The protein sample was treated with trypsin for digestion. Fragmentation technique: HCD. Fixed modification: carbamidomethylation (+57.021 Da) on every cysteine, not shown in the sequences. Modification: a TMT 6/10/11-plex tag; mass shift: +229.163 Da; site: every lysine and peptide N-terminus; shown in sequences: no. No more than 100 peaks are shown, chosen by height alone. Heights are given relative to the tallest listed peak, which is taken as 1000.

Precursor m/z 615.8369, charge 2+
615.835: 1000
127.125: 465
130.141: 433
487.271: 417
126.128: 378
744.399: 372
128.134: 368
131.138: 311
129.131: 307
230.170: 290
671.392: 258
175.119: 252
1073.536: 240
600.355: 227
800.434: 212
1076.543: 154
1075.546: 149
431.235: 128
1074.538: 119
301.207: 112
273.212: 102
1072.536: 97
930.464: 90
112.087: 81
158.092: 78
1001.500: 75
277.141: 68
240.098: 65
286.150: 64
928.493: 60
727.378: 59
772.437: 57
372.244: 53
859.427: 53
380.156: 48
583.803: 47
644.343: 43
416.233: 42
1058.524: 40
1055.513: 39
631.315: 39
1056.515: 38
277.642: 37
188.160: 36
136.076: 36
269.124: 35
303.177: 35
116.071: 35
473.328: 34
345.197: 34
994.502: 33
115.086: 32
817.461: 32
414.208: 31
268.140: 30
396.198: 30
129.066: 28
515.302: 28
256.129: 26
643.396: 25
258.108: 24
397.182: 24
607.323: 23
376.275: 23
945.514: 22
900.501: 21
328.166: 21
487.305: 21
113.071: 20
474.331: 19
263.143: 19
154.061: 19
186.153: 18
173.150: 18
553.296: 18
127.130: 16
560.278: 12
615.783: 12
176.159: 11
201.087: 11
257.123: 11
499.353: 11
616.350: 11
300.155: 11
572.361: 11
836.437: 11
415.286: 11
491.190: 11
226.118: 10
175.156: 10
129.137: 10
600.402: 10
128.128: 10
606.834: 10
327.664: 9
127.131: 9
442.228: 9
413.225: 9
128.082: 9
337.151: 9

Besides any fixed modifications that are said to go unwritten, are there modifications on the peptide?
No.

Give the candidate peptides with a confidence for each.
AADLAEQQR [0.99]

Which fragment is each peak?
| m/z | ion |
|---|---|
| 175.119 | y(1) |
| 303.177 | y(2) |
| 431.235 | y(3) |
| 560.278 | y(4) |
| 631.315 | y(5) |
| 744.399 | y(6) |
| 859.427 | y(7) |
| 930.464 | y(8) |
| 301.207 | b(1) |
| 372.244 | b(2) |
| 487.271 | b(3) |
| 600.355 | b(4) |
| 671.392 | b(5) |
| 800.434 | b(6) |
| 928.493 | b(7) |
| 158.092 | y(1)-NH3 |
| 286.150 | y(2)-NH3 |
| 413.225 | y(3)-H2O |
| 414.208 | y(3)-NH3 |
| 727.378 | y(6)-NH3 |
| 273.212 | a(1) |
| 572.361 | a(4) |
| 643.396 | a(5) |
| 772.437 | a(6) |
| 900.501 | a(7) |
| 606.834 | precursor-H2O²⁺ |
| 607.323 | precursor-NH3²⁺ |
| 615.835 | precursor²⁺ |
| 201.087 | AE internal |
| 240.098 | EQ-H2O internal |
| 257.123 | QQ internal |
| 258.108 | EQ internal |
| 300.155 | ADL internal |
| 442.228 | LAEQ internal |
| 112.087 | immonium R-NH3 |
| 230.170 | intact tag |
| 126.128 | tag reporter |
| 127.125 | tag reporter |
| 127.130 | tag reporter |
| 127.131 | tag reporter |
| 128.128 | tag reporter |
| 128.134 | tag reporter |
| 129.131 | tag reporter |
| 129.137 | tag reporter |
| 130.141 | tag reporter |
| 131.138 | tag reporter |

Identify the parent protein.
Uncharacterized protein (CHLRE_12g483800v5, A0A2K3D1M4), residues 949 to 957.